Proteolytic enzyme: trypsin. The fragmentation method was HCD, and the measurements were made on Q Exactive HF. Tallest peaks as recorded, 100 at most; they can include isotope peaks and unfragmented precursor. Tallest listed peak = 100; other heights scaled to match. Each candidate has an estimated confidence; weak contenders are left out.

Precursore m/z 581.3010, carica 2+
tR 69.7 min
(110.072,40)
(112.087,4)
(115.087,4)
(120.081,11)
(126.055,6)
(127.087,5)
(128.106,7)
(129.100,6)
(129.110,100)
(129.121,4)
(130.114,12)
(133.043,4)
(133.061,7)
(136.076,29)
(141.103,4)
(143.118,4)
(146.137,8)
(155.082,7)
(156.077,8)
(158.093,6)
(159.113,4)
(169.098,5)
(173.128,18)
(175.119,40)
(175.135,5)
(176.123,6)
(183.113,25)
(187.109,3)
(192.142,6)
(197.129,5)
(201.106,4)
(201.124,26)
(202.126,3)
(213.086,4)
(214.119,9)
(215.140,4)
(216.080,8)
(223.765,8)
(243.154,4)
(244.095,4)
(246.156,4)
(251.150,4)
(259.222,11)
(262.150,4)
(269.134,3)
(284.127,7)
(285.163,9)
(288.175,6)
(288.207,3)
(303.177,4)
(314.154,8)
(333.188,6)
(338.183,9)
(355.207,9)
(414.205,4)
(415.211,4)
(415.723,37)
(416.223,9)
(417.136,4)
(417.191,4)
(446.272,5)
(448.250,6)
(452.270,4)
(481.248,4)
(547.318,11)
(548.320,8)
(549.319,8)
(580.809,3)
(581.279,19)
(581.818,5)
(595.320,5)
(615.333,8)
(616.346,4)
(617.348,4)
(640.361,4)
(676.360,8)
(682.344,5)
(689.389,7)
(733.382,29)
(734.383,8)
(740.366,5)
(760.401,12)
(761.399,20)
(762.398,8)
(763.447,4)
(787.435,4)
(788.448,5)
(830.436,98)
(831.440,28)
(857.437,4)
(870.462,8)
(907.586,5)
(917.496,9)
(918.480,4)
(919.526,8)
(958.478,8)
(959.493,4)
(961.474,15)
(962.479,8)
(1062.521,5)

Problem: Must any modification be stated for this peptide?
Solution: None.

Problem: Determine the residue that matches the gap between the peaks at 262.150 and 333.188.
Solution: The match is alanine (A): gap 71.038, residue mass 71.037.

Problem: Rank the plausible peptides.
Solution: VTMPGETLASR
Reliability: 99%

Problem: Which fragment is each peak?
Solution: 830.436 -> y_8 | 175.119 -> y_1 | 415.723 -> y_8(2+) | 733.382 -> y_7 | 831.440 -> y_8 13C | 201.124 -> b_2 | 183.113 -> b_2-18 | 173.128 -> a_2 | 961.474 -> y_9 | 547.318 -> y_5 | 416.223 -> y_8(2+) 13C | 676.360 -> y_6 | 962.479 -> y_9 13C | 314.154 -> b_3-18 | 734.383 -> y_7 13C | 548.320 -> y_5 13C | 158.093 -> y_1-17 | 333.188 -> y_3 | 176.123 -> y_1 13C | 446.272 -> y_4 | 1062.521 -> y_10 | 481.248 -> y_9(2+) | 262.150 -> y_2 | 112.087 -> R-17 immonium | 202.126 -> b_2 13C

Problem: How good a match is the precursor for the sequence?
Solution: Calculation gives m/z 581.3003, hence an error of +1.3 ppm.

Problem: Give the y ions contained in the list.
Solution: y1, y2, y3, y4, y5, y6, y7, y8, y9 and y10.